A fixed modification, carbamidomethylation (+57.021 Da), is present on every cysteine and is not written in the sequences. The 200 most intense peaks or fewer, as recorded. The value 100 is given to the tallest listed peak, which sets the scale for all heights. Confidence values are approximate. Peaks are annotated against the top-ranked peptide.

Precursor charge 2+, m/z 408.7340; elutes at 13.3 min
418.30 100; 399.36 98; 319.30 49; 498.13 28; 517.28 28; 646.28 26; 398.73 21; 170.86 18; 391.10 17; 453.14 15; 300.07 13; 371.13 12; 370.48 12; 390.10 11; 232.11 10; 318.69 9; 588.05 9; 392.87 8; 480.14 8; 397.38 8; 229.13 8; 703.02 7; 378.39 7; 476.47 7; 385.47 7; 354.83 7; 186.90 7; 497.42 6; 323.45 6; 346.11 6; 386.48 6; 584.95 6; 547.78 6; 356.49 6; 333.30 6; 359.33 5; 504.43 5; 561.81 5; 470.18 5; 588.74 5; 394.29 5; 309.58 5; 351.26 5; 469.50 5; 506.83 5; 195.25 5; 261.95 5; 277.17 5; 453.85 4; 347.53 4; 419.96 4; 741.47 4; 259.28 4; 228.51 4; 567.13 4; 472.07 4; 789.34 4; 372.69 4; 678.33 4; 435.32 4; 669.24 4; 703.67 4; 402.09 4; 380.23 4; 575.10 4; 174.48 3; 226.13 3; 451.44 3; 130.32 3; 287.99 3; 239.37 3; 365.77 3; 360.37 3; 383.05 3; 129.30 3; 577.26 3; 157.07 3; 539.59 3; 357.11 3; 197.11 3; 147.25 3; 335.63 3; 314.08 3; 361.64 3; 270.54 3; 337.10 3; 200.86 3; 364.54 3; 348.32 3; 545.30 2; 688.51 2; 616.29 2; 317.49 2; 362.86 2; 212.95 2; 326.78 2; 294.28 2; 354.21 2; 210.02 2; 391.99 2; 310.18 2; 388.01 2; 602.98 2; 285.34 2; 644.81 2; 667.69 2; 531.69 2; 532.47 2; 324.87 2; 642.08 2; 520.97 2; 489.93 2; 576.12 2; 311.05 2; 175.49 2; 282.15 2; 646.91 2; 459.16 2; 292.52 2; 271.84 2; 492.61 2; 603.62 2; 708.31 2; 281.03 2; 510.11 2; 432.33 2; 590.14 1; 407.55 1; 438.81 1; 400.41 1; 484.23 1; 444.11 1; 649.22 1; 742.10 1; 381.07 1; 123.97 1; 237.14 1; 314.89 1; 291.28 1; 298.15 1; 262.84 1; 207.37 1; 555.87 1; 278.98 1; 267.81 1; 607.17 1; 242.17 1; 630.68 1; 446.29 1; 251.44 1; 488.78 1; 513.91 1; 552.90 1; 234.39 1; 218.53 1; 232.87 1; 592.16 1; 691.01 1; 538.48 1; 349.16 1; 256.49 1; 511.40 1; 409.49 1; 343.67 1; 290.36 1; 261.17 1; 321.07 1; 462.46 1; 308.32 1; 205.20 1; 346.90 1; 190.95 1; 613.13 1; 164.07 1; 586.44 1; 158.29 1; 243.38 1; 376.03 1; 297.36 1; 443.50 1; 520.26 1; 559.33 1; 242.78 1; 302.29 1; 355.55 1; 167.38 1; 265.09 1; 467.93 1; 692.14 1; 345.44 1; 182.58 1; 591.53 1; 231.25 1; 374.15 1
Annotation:
170.86	b2
232.11	y2
300.07	b3
319.30	y3
371.13	a4
418.30	y4
480.14	b5-H2O
498.13	b5
517.28	y5
646.28	y6
Best candidate: LGEVVSGR
P(correct): 99%
Modifications: none
Chemical formula: C34H61N11O12
Calculated monoisotopic mass: 815.4501 Da
Backbone bonds with an ion: 5 of 7
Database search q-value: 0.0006
From protein: S1 motif domain-containing protein (C8U37_10754, A0A2T5ILI3)
Protein positions: 192-199
Organism: Trichococcus patagoniensis
Neutral mass: 815.453 Da
Order not shown by the fragments: L1-G2, G7-R8

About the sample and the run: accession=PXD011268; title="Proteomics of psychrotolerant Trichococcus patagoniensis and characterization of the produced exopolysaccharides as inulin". Material from Trichococcus patagoniensis was analysed. Sample conditions: strain: DSM 18806T; material: cells; treatment: growth at 0 °C; extract: French press lysate, in-gel tryptic digest; fraction: gel slice c. Digestion enzyme: trypsin. Note that the data were acquired on LTQ Orbitrap with CID fragmentation. Fragment masses are of low resolution, good to about 0.5 m/z.